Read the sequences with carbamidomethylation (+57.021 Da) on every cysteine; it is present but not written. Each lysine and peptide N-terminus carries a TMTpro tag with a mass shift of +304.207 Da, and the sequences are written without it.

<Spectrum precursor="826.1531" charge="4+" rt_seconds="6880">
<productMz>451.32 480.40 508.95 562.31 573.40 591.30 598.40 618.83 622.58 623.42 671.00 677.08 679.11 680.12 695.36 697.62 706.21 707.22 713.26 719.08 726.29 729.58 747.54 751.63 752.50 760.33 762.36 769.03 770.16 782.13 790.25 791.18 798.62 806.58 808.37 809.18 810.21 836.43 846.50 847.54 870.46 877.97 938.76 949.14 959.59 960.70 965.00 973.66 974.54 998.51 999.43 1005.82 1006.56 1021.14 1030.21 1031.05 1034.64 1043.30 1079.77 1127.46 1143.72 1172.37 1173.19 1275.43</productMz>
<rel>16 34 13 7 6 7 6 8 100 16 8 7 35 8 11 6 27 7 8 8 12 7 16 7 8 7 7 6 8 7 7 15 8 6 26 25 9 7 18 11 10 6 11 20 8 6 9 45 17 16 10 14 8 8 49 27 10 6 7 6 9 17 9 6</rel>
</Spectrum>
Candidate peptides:
1. DVLDVIGQVLPEATTTAFEYEDEDGDR: 90%
Chemical formula: C137[13C]7H222N32[15N]2O54
Calculated mass: 3300.5846 Da
Precursor mass error: -0.4 ppm
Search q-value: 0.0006
Protein: Dual specificity mitogen-activated protein kinase kinase 5 (MAP2K5, Q13163)
Location: 43-69
Precursor neutral mass: 3300.583 Da
Labelled peaks: 622.58: b9++, 1030.21: y18++, 973.66: y17++, 679.11: b10++, 480.40: b6++, 706.21: y6, 846.50: b5, 1172.37: y21++, 998.51: y8, 747.54: b4, 1005.82: b17-H2O++, 847.54: b5 isotope, 999.43: y8 isotope, 1143.72: y20++ or b19-H2O++, 959.59: b6, 707.22: y6 isotope, 591.30: y5, 729.58: b4-H2O, 877.97: b14++, 1127.46: y9

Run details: Sample source (organism): Homo sapiens. Recorded for this sample: material: retina (macular punch inferior to fovea); mixed in multiplex: post-mortem interval 12 h and 18 h, 7 donors; fraction: high pH fraction 26% acetonitrile. The peptides result from digestion with trypsin. Instrument: Orbitrap Eclipse; fragmentation: CID. Low-resolution MS/MS; allow 0.5 m/z on fragment masses.